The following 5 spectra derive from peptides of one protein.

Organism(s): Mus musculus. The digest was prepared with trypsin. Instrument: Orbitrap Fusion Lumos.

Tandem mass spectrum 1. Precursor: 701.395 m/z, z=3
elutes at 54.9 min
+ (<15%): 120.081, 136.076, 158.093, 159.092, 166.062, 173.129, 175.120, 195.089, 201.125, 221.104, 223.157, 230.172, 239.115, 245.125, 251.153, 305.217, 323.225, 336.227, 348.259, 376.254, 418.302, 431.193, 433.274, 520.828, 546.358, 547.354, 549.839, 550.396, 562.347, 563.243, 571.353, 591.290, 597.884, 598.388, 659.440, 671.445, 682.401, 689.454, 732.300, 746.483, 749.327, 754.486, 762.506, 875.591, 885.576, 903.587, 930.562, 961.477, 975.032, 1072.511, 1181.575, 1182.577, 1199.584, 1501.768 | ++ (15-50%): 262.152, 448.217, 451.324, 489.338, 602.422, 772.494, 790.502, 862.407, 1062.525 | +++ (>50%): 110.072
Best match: [+304.2071]-ALLSTLHTVLWDGESR [99%]
Peak assignments: 110.072 is imm. H, 448.217 is y4, 489.338 is b2, 772.494 is b5-H2O, 262.152 is y2, 790.502 is b5, 602.422 is b3, 1062.525 is y9, 862.407 is y7, 961.477 is y8, 689.454 is b4, 376.254 is b1, 749.327 is y6, 562.347 is b8-H2O^2, 903.587 is b6, 175.120 is y1, 671.445 is b4-H2O, 885.576 is b6-H2O, 159.092 is imm. W, 239.115 is HT internal, 305.217 is whole tag, 1199.584 is y10, 563.243 is y5, 245.125 is y2-NH3, 571.353 is b8^2, 251.153 is LH internal, 158.093 is y1-NH3, 520.828 is b7^2, 201.125 is LS internal, 591.290 is y10-H2O^2, 221.104 is HT-H2O internal, 348.259 is a1, 1182.577 is y10-H2O M+1, 173.129 is LS-CO internal, 732.300 is y6-NH3, 762.506 is a5, 875.591 is a6, 223.157 is LH-CO internal, 431.193 is y4-NH3, 1181.575 is y10-H2O

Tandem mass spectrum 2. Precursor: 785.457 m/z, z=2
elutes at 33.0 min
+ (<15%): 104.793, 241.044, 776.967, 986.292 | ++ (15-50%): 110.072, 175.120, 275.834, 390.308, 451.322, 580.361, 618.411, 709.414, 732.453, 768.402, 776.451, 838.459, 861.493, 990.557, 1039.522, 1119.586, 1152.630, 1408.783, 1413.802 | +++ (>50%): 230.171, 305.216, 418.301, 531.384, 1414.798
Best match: [+304.2071]-LLSNEEEK[+304.2071] [99%]
Peak assignments: 418.301 is b1, 305.216 is whole tag, 531.384 is b2, 390.308 is a1, 451.322 is y1, 732.453 is b4, 1039.522 is y6, 618.411 is b3, 580.361 is y2, 1119.586 is b7, 838.459 is y4, 709.414 is y3, 990.557 is b6, 776.451 is parent-H2O^2, 861.493 is b5

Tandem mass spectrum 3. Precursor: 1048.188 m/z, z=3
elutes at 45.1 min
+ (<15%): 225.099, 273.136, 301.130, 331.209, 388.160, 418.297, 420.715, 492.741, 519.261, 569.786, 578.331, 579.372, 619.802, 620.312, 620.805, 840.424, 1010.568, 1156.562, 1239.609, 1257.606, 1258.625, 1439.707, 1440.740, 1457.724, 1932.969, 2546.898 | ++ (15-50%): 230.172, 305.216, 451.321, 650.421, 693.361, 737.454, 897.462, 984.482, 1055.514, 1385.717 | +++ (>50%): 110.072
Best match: [+304.2071]-LC[+57.0215]DFGSATTISHYPDYSWSAQK[+304.2071] [99%]
Peak assignments: 110.072 is imm. H, 693.361 is b3, 451.321 is y1, 737.454 is y4, 1055.514 is b7, 1385.717 is y9, 897.462 is b5, 305.216 is whole tag, 650.421 is y3, 984.482 is b6, 579.372 is y2, 1257.606 is b9, 301.130 is HY internal, 1156.562 is b8, 225.099 is SH internal, 1439.707 is b11-H2O, 1010.568 is y6, 1457.724 is b11, 418.297 is b1, 840.424 is b4, 1239.609 is b9-H2O, 388.160 is SHY internal, 273.136 is HY-CO internal, 578.331 is b2

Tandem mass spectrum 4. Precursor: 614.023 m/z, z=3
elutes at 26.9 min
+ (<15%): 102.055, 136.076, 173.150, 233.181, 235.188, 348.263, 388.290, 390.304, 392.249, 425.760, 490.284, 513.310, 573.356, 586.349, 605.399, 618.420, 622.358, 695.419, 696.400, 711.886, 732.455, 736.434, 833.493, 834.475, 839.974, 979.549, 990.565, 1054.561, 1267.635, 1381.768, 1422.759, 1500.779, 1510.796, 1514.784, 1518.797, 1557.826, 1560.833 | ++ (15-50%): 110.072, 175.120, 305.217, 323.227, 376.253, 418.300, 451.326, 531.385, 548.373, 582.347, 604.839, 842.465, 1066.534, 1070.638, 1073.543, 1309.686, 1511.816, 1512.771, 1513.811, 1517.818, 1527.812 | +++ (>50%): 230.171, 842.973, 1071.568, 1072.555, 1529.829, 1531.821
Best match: [+304.2071]-LLSNEEEK[+304.2071]NR [99%]
Peak assignments: 175.120 is y1, 305.217 is whole tag, 418.300 is b1, 1309.686 is y8, 531.385 is b2, 390.304 is a1, 1422.759 is y9, 711.886 is y9^2, 833.493 is y4-NH3, 102.055 is imm. E, 990.565 is b6, 618.420 is b3, 490.284 is y5^2, 979.549 is y5, 732.455 is b4, 425.760 is y4^2

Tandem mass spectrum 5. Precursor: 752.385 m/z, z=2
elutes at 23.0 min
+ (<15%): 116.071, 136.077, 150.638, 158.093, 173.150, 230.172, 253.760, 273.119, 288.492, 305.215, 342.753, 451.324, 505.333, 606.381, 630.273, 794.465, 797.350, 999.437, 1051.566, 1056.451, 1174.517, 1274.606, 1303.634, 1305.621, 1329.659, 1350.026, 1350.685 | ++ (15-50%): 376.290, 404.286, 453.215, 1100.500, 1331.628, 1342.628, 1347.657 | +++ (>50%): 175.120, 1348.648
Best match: [+304.2071]-VTTTSQEYDR [99%]
Peak assignments: 175.120 is y1, 453.215 is y3, 1100.500 is y9, 404.286 is b1, 376.290 is a1, 1329.659 is b9, 305.215 is whole tag, 136.077 is imm. Y, 794.465 is b5, 1051.566 is b7, 797.350 is y6, 606.381 is b3, 505.333 is b2, 999.437 is y8, 158.093 is y1-NH3, 273.119 is y2-NH3

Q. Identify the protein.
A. Cyclin-G-associated kinase (Gak, Q99KY4).

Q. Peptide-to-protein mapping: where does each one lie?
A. LLSNEEEK (71-78), LLSNEEEKNR (71-80), LCDFGSATTISHYPDYSWSAQK (189-210), VTTTSQEYDR (606-615), ALLSTLHTVLWDGESR (1227-1242).

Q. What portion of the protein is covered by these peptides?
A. They cover 58 of 1305 residues (4%).